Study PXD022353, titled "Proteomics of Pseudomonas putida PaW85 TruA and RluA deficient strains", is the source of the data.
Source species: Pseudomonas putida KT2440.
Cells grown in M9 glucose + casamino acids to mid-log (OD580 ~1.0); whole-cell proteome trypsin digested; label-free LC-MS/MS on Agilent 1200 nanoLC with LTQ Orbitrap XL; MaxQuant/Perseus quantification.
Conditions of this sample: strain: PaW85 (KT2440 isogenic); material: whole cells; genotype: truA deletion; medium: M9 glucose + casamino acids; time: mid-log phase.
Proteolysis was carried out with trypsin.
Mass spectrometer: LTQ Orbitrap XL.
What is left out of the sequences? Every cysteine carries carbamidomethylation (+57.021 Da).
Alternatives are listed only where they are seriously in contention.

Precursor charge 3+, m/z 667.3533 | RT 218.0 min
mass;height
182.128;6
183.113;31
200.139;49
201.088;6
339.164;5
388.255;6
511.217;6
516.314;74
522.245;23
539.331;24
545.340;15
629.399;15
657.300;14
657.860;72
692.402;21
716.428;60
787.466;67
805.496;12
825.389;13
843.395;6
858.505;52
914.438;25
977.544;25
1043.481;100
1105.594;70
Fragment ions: 388.255 y4 | 516.314 y6 +GA | 629.399 y7 +I | 716.428 y8 +S | 787.466 y9 +A | 858.505 y10 +A | 657.300 b6 | 843.395 b8 +SV | 914.438 b9 +A | 1043.481 b10 +E | 522.245 b10(2+) | 200.139 y2-18 | 825.389 b8-18 | 201.088 int(AE)
Shortlist:
- SFDHAVSVAEVAASIGAGLAK (prob. 0.99)
Elemental formula: C88H142N24O29 | Calculated mass: 1999.0375 Da | Share of listed intensity explained: 64% | Taxon: Pseudomonas putida | Measured neutral mass: 1999.038 Da